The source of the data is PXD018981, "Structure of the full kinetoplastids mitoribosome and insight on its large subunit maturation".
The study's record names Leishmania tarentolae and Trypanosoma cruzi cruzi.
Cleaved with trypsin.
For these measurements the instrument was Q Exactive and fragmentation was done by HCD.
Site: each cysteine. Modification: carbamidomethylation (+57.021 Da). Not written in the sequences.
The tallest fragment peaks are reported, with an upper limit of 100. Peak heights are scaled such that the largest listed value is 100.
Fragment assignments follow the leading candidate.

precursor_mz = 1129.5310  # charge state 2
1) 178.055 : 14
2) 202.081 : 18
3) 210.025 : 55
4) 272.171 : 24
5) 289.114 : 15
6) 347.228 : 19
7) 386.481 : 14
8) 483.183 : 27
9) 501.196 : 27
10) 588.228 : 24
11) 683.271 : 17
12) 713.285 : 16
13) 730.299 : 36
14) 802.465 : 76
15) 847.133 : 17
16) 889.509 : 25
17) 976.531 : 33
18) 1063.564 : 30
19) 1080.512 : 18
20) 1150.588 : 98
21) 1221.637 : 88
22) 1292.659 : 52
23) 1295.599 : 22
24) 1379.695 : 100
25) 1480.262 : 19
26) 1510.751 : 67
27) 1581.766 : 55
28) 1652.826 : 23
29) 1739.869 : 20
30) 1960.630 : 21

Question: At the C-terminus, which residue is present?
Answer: The residue is lysine (K).

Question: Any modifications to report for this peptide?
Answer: Nope.

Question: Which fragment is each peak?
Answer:
y_3 347.23
y_8 802.47
y_9 889.51
y_10 976.53
y_11 1063.56
y_12 1150.59
y_13 1221.64
y_14 1292.66
y_15 1379.70
y_16 1510.75
y_17 1581.77
y_18 1652.83
y_19 1739.87
b_5-H2O 501.20
b_6-H2O 588.23
b_8-H2O 730.30
internal SN 202.08
internal SNS 289.11

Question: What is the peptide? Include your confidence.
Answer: ETSNSSAAMSAASSSSPASSLTVK
Match confidence: 99%

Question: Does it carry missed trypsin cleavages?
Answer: No missed cleavages.